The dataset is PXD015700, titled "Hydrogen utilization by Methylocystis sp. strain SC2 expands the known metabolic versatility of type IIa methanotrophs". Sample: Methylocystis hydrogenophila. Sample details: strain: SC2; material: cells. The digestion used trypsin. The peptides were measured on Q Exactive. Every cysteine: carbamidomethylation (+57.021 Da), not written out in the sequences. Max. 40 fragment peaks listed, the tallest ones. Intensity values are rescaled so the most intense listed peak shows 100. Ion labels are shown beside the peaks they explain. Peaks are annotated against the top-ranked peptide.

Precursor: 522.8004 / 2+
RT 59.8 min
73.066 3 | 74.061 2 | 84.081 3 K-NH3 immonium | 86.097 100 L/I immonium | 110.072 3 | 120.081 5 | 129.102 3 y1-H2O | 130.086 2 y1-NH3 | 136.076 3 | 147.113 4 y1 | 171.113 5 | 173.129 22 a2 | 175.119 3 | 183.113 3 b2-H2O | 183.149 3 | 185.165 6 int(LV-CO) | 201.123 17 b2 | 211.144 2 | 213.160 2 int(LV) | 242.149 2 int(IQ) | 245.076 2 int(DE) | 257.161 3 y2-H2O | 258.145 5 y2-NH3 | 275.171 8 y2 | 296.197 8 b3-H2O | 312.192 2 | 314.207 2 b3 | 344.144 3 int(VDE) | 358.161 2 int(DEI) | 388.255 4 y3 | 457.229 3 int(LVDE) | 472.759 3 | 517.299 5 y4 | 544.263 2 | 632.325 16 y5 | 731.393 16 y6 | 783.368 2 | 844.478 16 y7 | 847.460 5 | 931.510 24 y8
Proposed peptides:
  ISLVDEIQK (0.99)
Modified residues: none
Monoisotopic mass: 1043.5863 Da
Error: -0.0 ppm
Matched intensity: 87%
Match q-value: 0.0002
Residues whose order the peaks leave open: none